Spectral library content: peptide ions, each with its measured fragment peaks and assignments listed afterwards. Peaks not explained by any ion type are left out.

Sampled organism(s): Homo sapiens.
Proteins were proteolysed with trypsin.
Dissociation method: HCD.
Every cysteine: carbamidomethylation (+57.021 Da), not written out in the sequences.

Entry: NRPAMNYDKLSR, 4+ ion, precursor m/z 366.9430
136.077 48% [Y immonium], 175.120 26% [y1], 201.125 6% [int. LS], 246.092 8% [int. MN]
250.120 30% [int. NY-CO], 252.171 7% [y4++], 254.127 42% [b2-NH3], 271.153 44% [b2]
278.115 7% [int. NY], 309.683 11% [y5++], 351.181 9% [b3-NH3], 375.238 61% [y3]
391.216 49% [y6++], 398.870 10% [y10+++], 411.250 32% [a4], 422.218 17% [b4-NH3]
439.245 100% [b4], 439.725 48% [y7-NH3++], 448.239 78% [y7++], 450.907 14% [y11+++]
503.335 50% [y4], 505.247 28% [y8-NH3++], 513.760 30% [y8++], 540.765 9% [y9-NH3++]
549.277 14% [y9++], 570.286 12% [b5], 618.361 66% [y5], 781.426 21% [y6]
895.465 14% [y7]
Estimated confidence: secure